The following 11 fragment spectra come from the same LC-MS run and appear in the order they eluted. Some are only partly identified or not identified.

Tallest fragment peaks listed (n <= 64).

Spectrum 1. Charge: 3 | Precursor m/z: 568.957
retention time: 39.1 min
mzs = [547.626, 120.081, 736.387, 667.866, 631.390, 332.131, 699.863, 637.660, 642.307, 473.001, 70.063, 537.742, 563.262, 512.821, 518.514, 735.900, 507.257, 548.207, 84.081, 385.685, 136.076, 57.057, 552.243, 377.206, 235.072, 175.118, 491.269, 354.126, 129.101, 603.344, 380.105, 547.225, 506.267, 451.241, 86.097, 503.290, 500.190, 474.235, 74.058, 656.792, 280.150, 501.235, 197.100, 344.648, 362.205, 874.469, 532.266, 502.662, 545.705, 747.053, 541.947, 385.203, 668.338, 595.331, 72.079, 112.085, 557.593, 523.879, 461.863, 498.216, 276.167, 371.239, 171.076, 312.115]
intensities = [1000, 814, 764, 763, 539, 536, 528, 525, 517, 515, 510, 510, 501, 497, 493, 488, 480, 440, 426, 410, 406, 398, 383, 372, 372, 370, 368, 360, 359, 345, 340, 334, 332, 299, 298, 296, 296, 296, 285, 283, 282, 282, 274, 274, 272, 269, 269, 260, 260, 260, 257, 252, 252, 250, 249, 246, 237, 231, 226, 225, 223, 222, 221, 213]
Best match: SM(+15.99)HQGIEFQKQVTR [probable, 90%]
Modified residues: oxidation on M2 | From protein: PHA granule-associated protein PhaP (phaP, I3R9Z2) | Position in protein: 25-38 | Measured neutral mass: 1703.849 Da | Order not fixed by the main ion series: S1-M2, H3-Q4, G5-Q9, Q11-V12
Fragment annotation:
72.08: immonium V
84.08: immonium K-NH3
86.10: immonium L/I
120.08: immonium F
171.08: b2-CH4SO
175.12: y1
235.07: b2
276.17: y2
354.13: b3-H2O
500.19: b4
503.29: y4
537.74: b9++
547.63: precursor-CH4SO+++
603.34: y10++
631.39: y5
735.90: y12++

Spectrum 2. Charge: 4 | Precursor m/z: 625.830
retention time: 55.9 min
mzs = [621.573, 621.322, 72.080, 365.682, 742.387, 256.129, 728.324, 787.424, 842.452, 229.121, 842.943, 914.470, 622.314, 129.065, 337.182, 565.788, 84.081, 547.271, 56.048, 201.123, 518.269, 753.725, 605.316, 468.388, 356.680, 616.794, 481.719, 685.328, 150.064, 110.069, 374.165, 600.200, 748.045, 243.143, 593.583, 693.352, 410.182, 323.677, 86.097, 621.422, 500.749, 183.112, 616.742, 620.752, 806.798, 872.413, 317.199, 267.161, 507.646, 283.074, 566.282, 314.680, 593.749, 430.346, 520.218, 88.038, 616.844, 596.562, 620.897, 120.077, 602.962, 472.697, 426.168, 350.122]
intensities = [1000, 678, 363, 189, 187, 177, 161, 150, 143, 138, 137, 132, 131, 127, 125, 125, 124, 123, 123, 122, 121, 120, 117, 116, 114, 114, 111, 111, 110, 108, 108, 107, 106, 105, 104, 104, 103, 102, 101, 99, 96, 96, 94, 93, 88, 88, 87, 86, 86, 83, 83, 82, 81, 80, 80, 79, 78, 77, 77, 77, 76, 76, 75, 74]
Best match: EIHVGHGSSIVTRPQDDLELAAR [probable, 90%]
Modified residues: none | From protein: Flavoprotein (gloB, I3R8M2) | Position in protein: 165-187 | Measured neutral mass: 2499.291 Da | Order not fixed by the main ion series: E1-H6, S9-I10, V11-D16, D17-L20, A21-R23
Fragment annotation:
72.08: immonium V
86.10: immonium L/I
88.04: immonium D
110.07: immonium H
317.20: y3
356.68: b7-H2O++
365.68: b7++
518.27: b5-H2O
621.32: precursor-H2O++++
621.57: precursor-NH3++++
742.39: y13++
787.42: y7
842.45: y15++
914.47: y17++

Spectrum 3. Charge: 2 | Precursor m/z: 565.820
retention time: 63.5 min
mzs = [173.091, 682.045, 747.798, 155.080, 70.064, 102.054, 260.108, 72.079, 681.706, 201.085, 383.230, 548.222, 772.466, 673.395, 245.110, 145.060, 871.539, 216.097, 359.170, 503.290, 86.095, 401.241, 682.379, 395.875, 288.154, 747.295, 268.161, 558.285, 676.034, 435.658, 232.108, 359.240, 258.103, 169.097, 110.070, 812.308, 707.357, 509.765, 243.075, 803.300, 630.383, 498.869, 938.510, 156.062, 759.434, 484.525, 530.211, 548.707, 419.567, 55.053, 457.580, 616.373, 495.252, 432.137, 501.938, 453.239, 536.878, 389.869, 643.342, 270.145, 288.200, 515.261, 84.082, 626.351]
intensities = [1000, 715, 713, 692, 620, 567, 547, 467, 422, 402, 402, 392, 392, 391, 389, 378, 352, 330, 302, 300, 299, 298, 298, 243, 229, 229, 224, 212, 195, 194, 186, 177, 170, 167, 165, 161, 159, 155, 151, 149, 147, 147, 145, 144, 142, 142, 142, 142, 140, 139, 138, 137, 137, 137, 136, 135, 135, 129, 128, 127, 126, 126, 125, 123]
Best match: VC(+57.02)VVGLGTLGR [confident, 99%]
Modified residues: carbamidomethylation on C2 | From protein: D-2-hydroxyacid dehydrogenase (ddh, Q2VEQ7) | Position in protein: 138-148 | Measured neutral mass: 1129.625 Da | Order not fixed by the main ion series: V1-C2, G7-R11
Fragment annotation:
72.08: immonium V
86.10: immonium L/I
232.11: a2
260.11: b2
359.17: b3
503.29: y5
515.26: b5
616.37: y6
673.40: y7
772.47: y8
871.54: y9
938.51: b10-H2O

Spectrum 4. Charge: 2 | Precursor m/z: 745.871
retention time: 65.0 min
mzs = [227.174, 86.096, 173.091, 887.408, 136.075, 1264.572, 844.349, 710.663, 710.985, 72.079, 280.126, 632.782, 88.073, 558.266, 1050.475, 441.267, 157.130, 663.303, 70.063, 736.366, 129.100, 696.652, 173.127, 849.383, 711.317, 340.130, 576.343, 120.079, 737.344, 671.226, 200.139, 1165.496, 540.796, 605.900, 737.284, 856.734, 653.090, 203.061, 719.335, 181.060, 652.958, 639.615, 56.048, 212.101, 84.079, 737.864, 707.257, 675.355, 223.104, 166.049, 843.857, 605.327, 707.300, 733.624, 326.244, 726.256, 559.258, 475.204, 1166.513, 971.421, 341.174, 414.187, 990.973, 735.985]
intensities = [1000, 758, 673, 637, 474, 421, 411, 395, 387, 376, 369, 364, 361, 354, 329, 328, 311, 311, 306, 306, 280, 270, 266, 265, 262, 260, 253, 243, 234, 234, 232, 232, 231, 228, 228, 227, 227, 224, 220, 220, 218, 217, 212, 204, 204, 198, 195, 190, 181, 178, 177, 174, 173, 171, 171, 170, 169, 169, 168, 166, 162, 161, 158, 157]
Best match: ILVDYPELDEER [probable, 90%]
Modified residues: none | From protein: ATPase AAA (moxR4, I3R418) | Position in protein: 214-225 | Measured neutral mass: 1489.727 Da | Order not fixed by the main ion series: P6-R12
Fragment annotation:
70.06: immonium P
72.08: immonium V
86.10: immonium L/I
136.08: immonium Y
227.17: b2
326.24: b3
441.27: b4
632.78: y10++
887.41: y7
1050.48: y8
1165.50: y9
1264.57: y10

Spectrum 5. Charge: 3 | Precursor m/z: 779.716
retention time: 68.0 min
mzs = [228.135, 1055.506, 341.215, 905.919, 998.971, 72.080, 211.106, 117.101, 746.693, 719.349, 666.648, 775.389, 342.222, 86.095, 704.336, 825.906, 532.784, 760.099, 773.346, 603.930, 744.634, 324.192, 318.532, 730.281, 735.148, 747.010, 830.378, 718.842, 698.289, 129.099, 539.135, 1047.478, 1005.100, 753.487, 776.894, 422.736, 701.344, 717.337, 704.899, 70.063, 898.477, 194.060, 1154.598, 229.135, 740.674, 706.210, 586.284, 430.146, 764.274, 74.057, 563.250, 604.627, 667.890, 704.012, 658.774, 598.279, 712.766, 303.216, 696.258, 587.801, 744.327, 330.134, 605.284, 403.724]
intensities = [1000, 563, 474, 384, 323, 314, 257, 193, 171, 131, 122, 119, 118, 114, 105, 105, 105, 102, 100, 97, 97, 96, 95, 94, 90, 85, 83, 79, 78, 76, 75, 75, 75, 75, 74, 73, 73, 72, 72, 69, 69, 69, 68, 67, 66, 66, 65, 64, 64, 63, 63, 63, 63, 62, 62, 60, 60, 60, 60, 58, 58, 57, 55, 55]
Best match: VQLWC(+57.02)TIGAEDEREAFEKR [probable, 90%]
Modified residues: carbamidomethylation on C5 | From protein: Uncharacterized protein (HFX_0661, I3R2C5) | Position in protein: 42-60 | Measured neutral mass: 2336.126 Da | Order not fixed by the main ion series: G8-D11, E12-E17, K18-R19
Fragment annotation:
72.08: immonium V
86.10: immonium L/I
211.11: b2-NH3
228.14: b2
303.22: y2
324.19: b3-NH3
341.22: b3
532.78: y8++
704.01: y17+++
718.84: y12++
719.35: y12++ 13C
746.69: y18+++
775.39: y13++
825.91: y14++
905.92: y15++
998.97: y16++
1055.51: y17++

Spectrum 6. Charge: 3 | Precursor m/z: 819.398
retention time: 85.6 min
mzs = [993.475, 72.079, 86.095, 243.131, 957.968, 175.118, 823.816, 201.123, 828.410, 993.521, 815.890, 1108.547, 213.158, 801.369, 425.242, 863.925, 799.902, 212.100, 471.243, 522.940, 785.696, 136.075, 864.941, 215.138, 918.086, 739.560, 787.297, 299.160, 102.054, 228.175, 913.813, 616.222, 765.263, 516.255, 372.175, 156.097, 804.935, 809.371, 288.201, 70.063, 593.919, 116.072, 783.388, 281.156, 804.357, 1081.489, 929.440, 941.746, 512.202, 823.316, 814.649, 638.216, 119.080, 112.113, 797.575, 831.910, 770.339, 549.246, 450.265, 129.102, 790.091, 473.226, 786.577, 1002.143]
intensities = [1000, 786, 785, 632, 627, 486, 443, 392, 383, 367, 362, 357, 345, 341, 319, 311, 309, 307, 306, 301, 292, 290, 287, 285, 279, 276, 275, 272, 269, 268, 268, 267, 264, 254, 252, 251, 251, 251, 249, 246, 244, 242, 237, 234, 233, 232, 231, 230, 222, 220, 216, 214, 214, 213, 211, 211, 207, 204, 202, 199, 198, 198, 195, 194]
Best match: LEEVAGMAGSGDLIHLTLDEETR [probable, 90%]
Modified residues: none | From protein: DNA polymerase sliding clamp (dnaN, I3R107) | Position in protein: 73-95 | Measured neutral mass: 2455.172 Da | Order not fixed by the main ion series: L1-E2, S10-T22
Fragment annotation:
72.08: immonium V
86.10: immonium L/I
102.05: immonium E
175.12: y1
215.14: a2
243.13: b2
372.18: b3
471.24: b4
799.90: y14++
801.37: b8
828.41: y15++
863.93: y16++
929.44: y17++
957.97: y18++
993.48: y19++

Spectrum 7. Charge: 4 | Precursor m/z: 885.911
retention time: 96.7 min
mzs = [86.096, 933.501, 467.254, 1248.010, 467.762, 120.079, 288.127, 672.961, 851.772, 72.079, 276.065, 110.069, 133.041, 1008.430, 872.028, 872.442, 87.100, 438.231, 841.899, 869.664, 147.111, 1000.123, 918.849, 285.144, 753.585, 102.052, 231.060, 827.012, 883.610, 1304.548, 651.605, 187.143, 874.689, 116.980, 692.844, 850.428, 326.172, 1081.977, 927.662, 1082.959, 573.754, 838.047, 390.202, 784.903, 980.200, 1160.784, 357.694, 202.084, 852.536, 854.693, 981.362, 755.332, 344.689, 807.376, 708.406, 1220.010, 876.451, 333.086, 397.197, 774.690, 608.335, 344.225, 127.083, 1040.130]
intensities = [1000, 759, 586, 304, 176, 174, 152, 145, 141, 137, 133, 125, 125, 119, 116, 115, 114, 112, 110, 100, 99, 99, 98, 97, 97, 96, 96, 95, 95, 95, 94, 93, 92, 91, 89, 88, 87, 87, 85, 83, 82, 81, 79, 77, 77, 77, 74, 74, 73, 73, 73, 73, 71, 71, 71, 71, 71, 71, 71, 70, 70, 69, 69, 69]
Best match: IAADHLVEEFDMTHYGDAFC(+57.02)DGIPEVAVYQK [possible, 60%]; else something unlisted [possible, 40%]
Measured neutral mass: 3539.615 Da
Fragment annotation:
72.08: immonium V
86.10: immonium L/I
87.10: immonium L/I 13C
110.07: immonium H
120.08: immonium F
133.04: immonium C(cam)
147.11: y1
276.07: int. C(+57.02)D
333.09: int. C(+57.02)DG
438.23: y3
467.25: y8++
608.34: y5
933.50: y8
1008.43: b18++
1081.98: b19++
1248.01: b22++
1304.55: b23++

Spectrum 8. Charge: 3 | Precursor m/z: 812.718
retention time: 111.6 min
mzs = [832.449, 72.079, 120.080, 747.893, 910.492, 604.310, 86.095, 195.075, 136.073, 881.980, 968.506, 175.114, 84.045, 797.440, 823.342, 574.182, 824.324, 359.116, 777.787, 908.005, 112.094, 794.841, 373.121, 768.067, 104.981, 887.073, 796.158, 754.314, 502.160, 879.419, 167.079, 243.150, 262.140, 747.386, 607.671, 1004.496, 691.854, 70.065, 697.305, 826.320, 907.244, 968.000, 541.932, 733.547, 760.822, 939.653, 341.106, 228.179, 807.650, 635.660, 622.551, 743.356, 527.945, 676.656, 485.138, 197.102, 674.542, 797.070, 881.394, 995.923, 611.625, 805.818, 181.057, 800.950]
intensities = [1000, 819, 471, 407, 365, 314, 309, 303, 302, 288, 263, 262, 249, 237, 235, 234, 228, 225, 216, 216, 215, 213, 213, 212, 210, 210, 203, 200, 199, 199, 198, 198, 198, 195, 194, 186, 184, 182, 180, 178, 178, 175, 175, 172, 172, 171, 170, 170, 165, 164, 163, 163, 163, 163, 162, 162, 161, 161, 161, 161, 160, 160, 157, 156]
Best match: (-17.03)-QM(+15.99)NEDGVAVILNLLGEHYHER [probable, 90%]
Modified residues: cyclisation to pyroglutamate on the N-terminus and oxidation on M2 | From protein: proline dehydrogenase (yusM, I3R1E5) | Position in protein: 24-44 | Measured neutral mass: 2435.132 Da | Order not fixed by the main ion series: Q1-N3, A8-V9, I10-R21
Fragment annotation:
72.08: immonium V
84.05: a1
86.10: immonium L/I
136.07: immonium Y
195.08: b2-CH4SO
341.11: int. NED-H2O
359.12: int. NED
373.12: b3
485.14: b4-NH3
502.16: b4
747.39: y12++
832.45: y14++
881.98: y15++
910.49: y16++
968.00: y17++
968.51: y17++ 13C

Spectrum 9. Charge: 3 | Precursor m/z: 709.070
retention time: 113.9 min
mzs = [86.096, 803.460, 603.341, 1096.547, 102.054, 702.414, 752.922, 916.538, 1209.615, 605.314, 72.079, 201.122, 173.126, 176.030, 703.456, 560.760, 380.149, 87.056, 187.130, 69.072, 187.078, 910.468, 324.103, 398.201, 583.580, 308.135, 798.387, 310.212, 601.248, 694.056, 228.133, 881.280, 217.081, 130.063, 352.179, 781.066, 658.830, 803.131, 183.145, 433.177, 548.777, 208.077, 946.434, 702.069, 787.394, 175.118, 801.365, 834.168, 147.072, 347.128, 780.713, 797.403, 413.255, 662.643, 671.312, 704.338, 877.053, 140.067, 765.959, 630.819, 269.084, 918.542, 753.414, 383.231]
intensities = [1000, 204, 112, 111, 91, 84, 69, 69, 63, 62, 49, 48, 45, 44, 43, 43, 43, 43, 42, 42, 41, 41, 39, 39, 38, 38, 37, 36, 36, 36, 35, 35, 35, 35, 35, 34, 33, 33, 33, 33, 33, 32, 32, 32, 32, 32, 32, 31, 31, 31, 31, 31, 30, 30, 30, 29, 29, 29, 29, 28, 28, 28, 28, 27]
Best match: IPVVDGDTIEGIITVTDVIR [probable, 90%]
Modified residues: none | From protein: CBS domain-containing protein (HFX_0056, I3R0N9) | Position in protein: 98-117 | Measured neutral mass: 2124.188 Da | Order not fixed by the main ion series: I1-V3, V4-T8, I9-G11, T16-I19
Fragment annotation:
72.08: immonium V
86.10: immonium L/I
102.05: immonium E
175.12: y1
201.12: int. TV
217.08: int. DT
310.21: b3
603.34: y5
702.41: y6
797.40: b8
803.46: y7
916.54: y8
1096.55: b11
1209.62: b12

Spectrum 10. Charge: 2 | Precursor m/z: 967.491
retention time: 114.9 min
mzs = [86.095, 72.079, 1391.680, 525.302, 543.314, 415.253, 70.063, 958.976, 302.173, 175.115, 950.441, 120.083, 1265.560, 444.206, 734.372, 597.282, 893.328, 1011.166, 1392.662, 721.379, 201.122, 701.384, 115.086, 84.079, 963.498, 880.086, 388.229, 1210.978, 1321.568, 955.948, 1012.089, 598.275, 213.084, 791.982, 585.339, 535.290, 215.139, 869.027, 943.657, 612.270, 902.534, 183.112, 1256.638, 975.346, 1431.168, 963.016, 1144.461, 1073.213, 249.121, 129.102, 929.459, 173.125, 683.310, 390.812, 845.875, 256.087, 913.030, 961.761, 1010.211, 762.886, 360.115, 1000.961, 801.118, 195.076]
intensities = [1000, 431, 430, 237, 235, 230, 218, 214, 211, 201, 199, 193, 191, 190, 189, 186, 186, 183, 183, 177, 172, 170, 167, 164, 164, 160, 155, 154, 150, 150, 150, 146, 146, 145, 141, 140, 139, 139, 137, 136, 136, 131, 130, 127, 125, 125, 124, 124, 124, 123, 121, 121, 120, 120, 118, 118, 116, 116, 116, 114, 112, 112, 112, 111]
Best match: LSLTQPEMALEWFVNR [probable, 90%]
Modified residues: none | From protein: AAA ATPase (spoVK, I3R633) | Position in protein: 92-107 | Measured neutral mass: 1932.967 Da | Order not fixed by the main ion series: L1-S2, L3-T4, P6-A9, L10-E11, V14-R16
Fragment annotation:
70.06: immonium P
72.08: immonium V
86.10: immonium L/I
120.08: immonium F
173.13: a2
183.11: b2-H2O
201.12: b2
388.23: y3
415.25: b4
525.30: b5-H2O
535.29: y4
543.31: b5
721.38: y5
958.98: precursor-NH3++
963.50: y7
1391.68: y11

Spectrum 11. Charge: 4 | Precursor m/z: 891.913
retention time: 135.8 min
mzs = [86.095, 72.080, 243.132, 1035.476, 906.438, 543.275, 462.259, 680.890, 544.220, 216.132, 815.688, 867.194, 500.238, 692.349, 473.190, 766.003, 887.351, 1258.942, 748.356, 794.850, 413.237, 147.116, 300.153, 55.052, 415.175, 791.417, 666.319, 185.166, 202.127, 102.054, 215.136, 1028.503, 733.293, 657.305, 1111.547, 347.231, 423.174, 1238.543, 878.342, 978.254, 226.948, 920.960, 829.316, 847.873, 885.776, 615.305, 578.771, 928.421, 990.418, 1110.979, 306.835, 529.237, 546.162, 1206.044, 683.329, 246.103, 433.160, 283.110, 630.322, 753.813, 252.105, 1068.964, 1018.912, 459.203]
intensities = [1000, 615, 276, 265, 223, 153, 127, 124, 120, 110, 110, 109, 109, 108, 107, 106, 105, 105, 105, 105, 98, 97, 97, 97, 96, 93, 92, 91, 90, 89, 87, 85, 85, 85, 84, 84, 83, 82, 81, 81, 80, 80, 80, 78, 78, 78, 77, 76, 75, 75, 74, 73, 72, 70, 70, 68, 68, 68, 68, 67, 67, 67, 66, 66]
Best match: ADIEAAIEDVEAVLEDDDASTDELEDVTEDLSK [probable, 90%]
Modified residues: none | From protein: Chaperone protein DnaK (dnaK, Q9HHB9) | Position in protein: 537-569 | Measured neutral mass: 3563.623 Da | Order not fixed by the main ion series: A1-I3, E4-A5, A6-D9, V10-L24, T28-E29, L31-K33
Fragment annotation:
72.08: immonium V
86.10: immonium L/I
102.05: immonium E
216.13: y2-H2O
300.15: b3
347.23: y3
433.16: int. STDE
462.26: y4
473.19: int. EDVE
500.24: b5
692.35: y6
791.42: y7
906.44: y8
928.42: b9
990.42: y18-NH3++
1035.48: y9
1110.98: y20-H2O++

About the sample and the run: Species sampled: Haloferax mediterranei ATCC 33500. The sample: strain: R-4 (ATCC 33500); material: membrane fraction (detergent micelles); genotype: wild type; treatment: anaerobic with 50 mM nitrate (denitrifying); time: 6 days anaerobic incubation; medium: 20% salt water with 0.5% yeast extract; extract: Triton X-100 solubilised membrane proteins; method: reversed-phase peptide LC, positive ESI QTOF, Auto MS/MS. Protein digestion was performed with trypsin. Fragmentation was carried out by CID.